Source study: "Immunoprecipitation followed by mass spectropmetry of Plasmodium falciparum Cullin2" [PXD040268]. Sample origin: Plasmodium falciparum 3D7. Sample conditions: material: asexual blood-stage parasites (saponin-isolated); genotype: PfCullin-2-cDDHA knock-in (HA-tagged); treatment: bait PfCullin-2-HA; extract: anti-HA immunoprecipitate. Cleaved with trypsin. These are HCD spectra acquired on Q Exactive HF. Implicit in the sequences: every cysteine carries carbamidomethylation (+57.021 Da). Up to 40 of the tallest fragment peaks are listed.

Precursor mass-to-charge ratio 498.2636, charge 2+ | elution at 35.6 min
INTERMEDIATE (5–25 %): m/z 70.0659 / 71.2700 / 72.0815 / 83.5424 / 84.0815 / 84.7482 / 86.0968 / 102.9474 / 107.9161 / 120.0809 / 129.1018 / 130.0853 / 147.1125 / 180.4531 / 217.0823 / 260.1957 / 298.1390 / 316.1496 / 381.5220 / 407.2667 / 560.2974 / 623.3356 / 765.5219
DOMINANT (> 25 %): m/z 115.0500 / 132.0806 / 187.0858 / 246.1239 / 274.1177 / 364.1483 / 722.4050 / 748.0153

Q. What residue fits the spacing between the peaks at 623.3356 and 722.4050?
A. With a residue mass of 99.0684, valine (V) matches the gap of 99.0694.

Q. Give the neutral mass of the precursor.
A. It is 994.513 Da, since (m/z − 1.00728) × 2 gives that value.

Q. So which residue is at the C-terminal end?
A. K (lysine).

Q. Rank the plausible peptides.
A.
  SWVSEFLK [high]

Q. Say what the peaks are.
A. y1 (147.11); y2 (260.20); y3 (407.27); y5 (623.34); y6 (722.41); b2 (274.12); y1-H2O (129.10); y1-NH3 (130.09); a2 (246.12); int. SE (217.08); int. VSE-H2O (298.14); int. VSE (316.15); int. SEF (364.15); V immonium (72.08); K-NH3 immonium (84.08); L/I immonium (86.10); F immonium (120.08)

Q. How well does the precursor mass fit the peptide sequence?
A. The calculated m/z comes out at 498.2635, for an error of +0.3 ppm.